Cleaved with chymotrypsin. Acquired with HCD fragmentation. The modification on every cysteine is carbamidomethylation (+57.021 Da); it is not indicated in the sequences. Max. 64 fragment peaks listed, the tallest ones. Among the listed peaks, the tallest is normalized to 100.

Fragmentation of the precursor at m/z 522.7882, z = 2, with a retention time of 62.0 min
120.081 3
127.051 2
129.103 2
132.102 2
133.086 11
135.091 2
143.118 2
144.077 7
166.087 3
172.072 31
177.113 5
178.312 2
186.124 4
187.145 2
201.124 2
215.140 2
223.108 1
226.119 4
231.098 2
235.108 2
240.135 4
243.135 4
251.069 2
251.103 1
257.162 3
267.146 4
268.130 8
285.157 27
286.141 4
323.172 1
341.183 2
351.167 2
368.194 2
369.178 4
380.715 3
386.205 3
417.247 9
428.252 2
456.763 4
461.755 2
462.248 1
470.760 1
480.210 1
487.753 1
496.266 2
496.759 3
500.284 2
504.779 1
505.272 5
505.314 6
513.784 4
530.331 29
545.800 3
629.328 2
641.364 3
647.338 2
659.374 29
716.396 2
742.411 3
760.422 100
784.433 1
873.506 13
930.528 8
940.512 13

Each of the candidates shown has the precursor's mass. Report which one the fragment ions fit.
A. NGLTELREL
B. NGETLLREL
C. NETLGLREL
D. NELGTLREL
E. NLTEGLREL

Option A: NGLTELREL.

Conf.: 0.99
What each peak is:
760.422,y_6
172.072,b_2
530.331,y_4
659.374,y_5
285.157,b_3
873.506,y_7
417.247,y_3
930.528,y_8
268.130,b_3-NH3
144.077,a_2
456.763,y_8-H2O++
513.784,parent-H2O++
243.135,y_2-H2O
369.178,b_4-NH3
267.146,b_3-H2O
742.411,y_6-H2O
641.364,y_5-H2O
257.162,a_3
380.715,y_6++
386.205,b_4
231.098,int. TE
500.284,int. TELR
368.194,b_4-H2O
187.145,int. LT-CO
215.140,int. LT
428.252,y_7-H2O++
132.102,y_1
784.433,b_7